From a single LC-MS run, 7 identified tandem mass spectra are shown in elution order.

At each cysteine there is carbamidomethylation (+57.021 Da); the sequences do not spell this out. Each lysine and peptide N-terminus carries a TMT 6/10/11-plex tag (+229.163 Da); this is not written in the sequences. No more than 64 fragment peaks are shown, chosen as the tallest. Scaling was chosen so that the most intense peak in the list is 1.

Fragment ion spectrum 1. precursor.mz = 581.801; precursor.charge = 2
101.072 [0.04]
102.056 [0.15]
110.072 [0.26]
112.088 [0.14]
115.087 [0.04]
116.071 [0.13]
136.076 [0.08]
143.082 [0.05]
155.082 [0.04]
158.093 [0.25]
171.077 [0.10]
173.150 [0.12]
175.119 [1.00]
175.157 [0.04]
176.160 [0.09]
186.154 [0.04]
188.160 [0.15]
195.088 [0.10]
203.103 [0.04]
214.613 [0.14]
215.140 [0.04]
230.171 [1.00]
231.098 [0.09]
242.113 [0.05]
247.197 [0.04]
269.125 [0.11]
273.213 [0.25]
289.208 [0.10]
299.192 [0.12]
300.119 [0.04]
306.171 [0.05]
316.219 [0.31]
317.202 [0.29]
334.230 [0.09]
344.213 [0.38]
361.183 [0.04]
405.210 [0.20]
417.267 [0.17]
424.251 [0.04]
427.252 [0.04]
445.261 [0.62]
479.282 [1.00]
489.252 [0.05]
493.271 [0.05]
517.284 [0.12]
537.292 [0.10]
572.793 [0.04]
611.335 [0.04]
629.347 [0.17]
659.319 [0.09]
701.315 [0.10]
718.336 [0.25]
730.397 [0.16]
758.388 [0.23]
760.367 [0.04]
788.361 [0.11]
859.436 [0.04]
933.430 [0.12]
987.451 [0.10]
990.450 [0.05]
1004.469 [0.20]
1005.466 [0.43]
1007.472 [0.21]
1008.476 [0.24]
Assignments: y1 at 175.119, y3 at 405.210, y6 at 718.336, b1 at 317.202, b2 at 445.261, b4 at 629.347, b5 at 758.388, b6 at 859.436, y1-NH3 at 158.093, y6-NH3 at 701.315, b2-H2O at 427.252, b4-H2O at 611.335, a1 at 289.208, a2 at 417.267, a5 at 730.397, precursor-H2O(2+) at 572.793, imm Q at 101.072, imm E at 102.056, imm R-NH3 at 112.088, intact tag at 230.171
Match: SQPSETER
Match probability: 0.99

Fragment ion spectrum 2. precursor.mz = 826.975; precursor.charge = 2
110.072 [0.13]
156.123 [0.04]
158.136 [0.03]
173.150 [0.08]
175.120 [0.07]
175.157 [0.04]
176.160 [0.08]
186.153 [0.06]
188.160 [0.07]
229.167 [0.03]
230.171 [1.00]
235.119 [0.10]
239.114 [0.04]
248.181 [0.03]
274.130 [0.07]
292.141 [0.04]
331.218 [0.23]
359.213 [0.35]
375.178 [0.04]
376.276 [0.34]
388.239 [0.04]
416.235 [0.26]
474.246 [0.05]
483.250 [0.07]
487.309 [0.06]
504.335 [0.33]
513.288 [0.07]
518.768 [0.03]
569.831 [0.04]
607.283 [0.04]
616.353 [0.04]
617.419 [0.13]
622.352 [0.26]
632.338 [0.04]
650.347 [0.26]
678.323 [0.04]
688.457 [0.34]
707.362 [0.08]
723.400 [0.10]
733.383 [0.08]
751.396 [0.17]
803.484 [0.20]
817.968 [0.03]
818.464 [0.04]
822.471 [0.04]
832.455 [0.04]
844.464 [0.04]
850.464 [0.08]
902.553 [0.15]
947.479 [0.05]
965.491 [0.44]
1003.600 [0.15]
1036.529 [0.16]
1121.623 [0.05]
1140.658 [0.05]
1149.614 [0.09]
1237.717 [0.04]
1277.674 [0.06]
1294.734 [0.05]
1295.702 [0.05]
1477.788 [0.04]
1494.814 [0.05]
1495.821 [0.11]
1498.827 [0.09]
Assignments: y1 at 376.276, y2 at 504.335, y3 at 617.419, y4 at 688.457, y5 at 803.484, y6 at 902.553, y7 at 1003.600, y8 at 1140.658, y9 at 1237.717, y10 at 1294.734, b1 at 359.213, b2 at 416.235, b3 at 513.288, b4 at 650.347, b5 at 751.396, b6 at 850.464, b7 at 965.491, b7(2+) at 483.250, b8 at 1036.529, b8(2+) at 518.768, b9 at 1149.614, b10 at 1277.674, y2-NH3 at 487.309, b4-H2O at 632.338, b5-H2O at 733.383, b6-H2O at 832.455, b7-H2O at 947.479, b7-H2O(2+) at 474.246, a1 at 331.218, a2 at 388.239, a4 at 622.352, a5 at 723.400, a6 at 822.471, a9 at 1121.623, precursor-H2O(2+) at 817.968, precursor-NH3(2+) at 818.464, internal-PH at 235.119, internal-HT at 239.114, internal-GPH at 292.141, imm H at 110.072, intact tag at 230.171
Match: EGPHTVDAIQK
Match probability: 0.99

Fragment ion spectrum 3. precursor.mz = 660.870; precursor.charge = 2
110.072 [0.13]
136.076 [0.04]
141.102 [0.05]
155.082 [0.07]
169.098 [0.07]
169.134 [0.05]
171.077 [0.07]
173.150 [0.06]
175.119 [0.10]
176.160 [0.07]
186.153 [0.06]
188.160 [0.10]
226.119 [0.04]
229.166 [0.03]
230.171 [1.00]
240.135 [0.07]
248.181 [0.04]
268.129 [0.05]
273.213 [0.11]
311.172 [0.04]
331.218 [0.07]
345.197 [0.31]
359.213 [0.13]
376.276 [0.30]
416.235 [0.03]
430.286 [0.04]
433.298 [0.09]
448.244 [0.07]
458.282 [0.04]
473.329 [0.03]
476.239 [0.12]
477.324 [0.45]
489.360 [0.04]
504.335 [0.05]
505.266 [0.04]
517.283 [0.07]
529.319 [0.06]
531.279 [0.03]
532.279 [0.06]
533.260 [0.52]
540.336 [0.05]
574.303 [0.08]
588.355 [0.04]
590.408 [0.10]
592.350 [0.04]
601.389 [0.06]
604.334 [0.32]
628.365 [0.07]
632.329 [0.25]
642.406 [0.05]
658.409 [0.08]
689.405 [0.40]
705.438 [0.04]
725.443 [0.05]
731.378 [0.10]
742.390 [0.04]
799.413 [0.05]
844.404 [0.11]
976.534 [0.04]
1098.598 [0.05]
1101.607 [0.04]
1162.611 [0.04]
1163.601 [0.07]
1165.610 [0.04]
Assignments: y1 at 376.276, y2 at 477.324, y3 at 592.350, y4 at 689.405, y7 at 976.534, b1 at 345.197, b2 at 476.239, b3 at 533.260, b4 at 632.329, b6 at 844.404, a2 at 448.244, a3 at 505.266, a4 at 604.334, intact tag at 230.171
Match: DMGVPDTK
Match probability: 0.99
Another precursor seems to contribute: ETGVDLTK/2 at m/z 660.90, with b3 at 517.283, y3 at 590.408, y4 at 705.438, b5 at 731.378

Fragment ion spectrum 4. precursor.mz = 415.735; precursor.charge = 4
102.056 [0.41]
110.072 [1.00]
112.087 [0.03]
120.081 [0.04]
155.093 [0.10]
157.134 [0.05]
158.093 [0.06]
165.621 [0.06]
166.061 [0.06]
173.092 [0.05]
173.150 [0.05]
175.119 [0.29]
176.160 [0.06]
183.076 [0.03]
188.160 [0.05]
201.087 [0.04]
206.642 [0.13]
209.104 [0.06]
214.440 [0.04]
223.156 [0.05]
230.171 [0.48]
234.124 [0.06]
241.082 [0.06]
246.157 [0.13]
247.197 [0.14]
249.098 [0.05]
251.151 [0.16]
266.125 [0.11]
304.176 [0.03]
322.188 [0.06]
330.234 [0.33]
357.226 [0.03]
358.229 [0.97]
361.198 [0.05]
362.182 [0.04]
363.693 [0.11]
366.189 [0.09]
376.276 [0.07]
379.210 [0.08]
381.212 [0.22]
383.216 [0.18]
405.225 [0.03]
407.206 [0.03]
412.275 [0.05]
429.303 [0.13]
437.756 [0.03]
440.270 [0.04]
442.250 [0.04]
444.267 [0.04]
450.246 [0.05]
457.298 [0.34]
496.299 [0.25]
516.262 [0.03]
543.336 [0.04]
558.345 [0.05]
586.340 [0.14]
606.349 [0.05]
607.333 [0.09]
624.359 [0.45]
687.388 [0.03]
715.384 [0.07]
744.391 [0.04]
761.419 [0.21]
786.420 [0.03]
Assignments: y1 at 175.119, y2 at 246.157, y3 at 383.216, y4 at 496.299, y5 at 624.359, y6 at 761.419, y6(2+) at 381.212, y7(2+) at 437.756, b1 at 358.229, b2 at 457.298, b3 at 586.340, b4 at 715.384, b5 at 786.420, y1-NH3 at 158.093, y3-NH3 at 366.189, y5-NH3 at 607.333, y6-NH3 at 744.391, b2-NH3 at 440.270, a1 at 330.234, a2 at 429.303, a3 at 558.345, a4 at 687.388, internal-EA-CO at 173.092, internal-EA-H2O at 183.076, internal-EA at 201.087, internal-HA at 209.104, internal-LH-CO at 223.156, internal-LH at 251.151, internal-HQ at 266.125, internal-ALH at 322.188, internal-LHQ at 379.210, internal-ALHQ at 450.246, imm E at 102.056, imm H at 110.072, imm R-NH3 at 112.087, intact tag at 230.171
Match: QVEEALHQLHAR
Match probability: 0.99

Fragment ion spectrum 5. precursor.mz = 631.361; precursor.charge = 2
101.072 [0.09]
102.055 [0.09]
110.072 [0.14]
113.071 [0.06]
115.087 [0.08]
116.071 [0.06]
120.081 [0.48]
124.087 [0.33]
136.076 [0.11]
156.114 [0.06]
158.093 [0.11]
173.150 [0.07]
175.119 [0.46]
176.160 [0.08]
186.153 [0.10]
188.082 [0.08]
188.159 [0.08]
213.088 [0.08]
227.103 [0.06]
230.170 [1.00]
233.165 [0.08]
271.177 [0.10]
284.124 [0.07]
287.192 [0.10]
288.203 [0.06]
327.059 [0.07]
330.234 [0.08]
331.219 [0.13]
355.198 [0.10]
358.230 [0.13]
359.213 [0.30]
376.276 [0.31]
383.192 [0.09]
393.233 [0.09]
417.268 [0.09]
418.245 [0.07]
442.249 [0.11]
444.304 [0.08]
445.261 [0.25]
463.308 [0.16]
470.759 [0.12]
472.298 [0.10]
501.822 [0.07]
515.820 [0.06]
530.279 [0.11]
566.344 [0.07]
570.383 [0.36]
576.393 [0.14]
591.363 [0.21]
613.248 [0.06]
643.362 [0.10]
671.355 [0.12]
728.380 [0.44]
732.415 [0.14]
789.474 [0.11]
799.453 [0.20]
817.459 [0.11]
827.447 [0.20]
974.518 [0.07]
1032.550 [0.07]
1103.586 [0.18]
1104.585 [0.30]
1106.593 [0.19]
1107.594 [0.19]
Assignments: y1 at 175.119, y2 at 288.203, y5 at 591.363, y7 at 817.459, b1 at 287.192, b2 at 358.230, b3 at 445.261, b5 at 671.355, b6 at 728.380, b7 at 827.447, b8 at 974.518, y1-NH3 at 158.093, y2-NH3 at 271.177, y3-NH3 at 418.245, y7-H2O at 799.453, a2 at 330.234, a3 at 417.268, a5 at 643.362, internal-PEG at 284.124, internal-PEGV at 383.192, imm E at 102.055, imm F at 120.081, intact tag at 230.170
Match: GASPEGVFLR
Match probability: 0.99

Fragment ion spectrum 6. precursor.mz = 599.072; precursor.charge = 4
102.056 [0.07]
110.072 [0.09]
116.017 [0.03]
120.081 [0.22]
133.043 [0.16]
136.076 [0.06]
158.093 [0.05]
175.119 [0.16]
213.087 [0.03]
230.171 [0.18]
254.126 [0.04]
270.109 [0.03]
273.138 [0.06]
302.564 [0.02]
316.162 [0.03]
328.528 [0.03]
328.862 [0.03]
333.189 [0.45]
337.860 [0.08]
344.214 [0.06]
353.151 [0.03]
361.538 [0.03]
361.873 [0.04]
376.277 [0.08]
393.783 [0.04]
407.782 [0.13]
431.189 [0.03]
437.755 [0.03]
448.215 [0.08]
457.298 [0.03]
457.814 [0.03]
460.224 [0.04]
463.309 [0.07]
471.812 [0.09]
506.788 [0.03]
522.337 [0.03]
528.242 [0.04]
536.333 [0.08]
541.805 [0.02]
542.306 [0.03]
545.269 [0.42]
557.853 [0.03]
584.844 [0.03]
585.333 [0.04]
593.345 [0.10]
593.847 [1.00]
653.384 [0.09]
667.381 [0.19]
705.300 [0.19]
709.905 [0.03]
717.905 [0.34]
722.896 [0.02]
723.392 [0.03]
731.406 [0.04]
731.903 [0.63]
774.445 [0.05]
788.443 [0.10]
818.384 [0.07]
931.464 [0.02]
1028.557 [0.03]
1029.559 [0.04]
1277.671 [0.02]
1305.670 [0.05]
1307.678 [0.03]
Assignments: y1 at 175.119, y3 at 333.189, y4 at 448.215, y5 at 545.269, y5(2+) at 273.138, y6 at 705.300, y6(2+) at 353.151, y7 at 818.384, y8 at 931.464, b1 at 344.214, b2 at 457.298, b3(2+) at 407.782, b4(2+) at 471.812, b5(2+) at 536.333, b6(2+) at 593.847, b7(2+) at 667.381, b8(2+) at 731.903, b9(2+) at 788.443, y1-NH3 at 158.093, y3-NH3 at 316.162, y4-NH3 at 431.189, y5-NH3 at 528.242, b6-H2O(2+) at 584.844, b6-NH3(2+) at 585.333, b8-H2O(2+) at 722.896, b8-NH3(2+) at 723.392, internal-PD at 213.087, internal-PDG at 270.109, imm E at 102.056, imm F at 120.081, imm C(cam) at 133.043, intact tag at 230.171
Match: NLKQEDFELLCPDGTR
Match probability: 0.99

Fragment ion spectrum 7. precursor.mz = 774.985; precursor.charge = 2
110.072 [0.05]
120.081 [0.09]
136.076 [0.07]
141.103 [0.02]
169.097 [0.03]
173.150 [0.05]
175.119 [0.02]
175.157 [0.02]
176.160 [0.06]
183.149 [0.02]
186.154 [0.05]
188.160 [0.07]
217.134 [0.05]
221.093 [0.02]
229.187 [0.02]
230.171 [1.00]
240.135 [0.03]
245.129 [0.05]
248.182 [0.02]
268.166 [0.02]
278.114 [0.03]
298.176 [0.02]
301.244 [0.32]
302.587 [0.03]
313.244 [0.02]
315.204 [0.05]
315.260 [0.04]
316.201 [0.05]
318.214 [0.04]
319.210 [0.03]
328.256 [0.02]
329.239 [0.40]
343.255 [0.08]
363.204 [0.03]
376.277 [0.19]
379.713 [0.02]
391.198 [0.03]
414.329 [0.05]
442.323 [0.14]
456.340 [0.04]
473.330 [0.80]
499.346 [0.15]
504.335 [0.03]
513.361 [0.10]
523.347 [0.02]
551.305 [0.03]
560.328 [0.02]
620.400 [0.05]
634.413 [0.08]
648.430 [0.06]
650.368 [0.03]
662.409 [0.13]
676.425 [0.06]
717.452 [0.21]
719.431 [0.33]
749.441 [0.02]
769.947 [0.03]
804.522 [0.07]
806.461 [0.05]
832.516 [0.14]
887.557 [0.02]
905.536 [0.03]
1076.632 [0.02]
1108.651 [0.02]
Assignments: y1 at 376.277, y2 at 473.330, y3 at 620.400, y4 at 717.452, y6 at 887.557, b1 at 329.239, b2 at 442.323, b3 at 499.346, b4 at 662.409, b5 at 719.431, b6 at 832.516, b8 at 1076.632, a1 at 301.244, a2 at 414.329, a4 at 634.413, a6 at 804.522, internal-PF-CO at 217.134, internal-GY at 221.093, internal-PF at 245.129, internal-GLP at 268.166, internal-GYG at 278.114, internal-IGYG at 391.198, imm F at 120.081, imm Y at 136.076, intact tag at 230.171
Match: VIGYGLPFPK
Match probability: 0.99

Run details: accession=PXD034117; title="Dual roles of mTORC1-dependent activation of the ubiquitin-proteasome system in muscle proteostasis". The sample originates from Mus musculus. Conditions of this sample: material: skeletal muscle. The peptides result from digestion with trypsin. The instrument in this experiment was Q Exactive HF.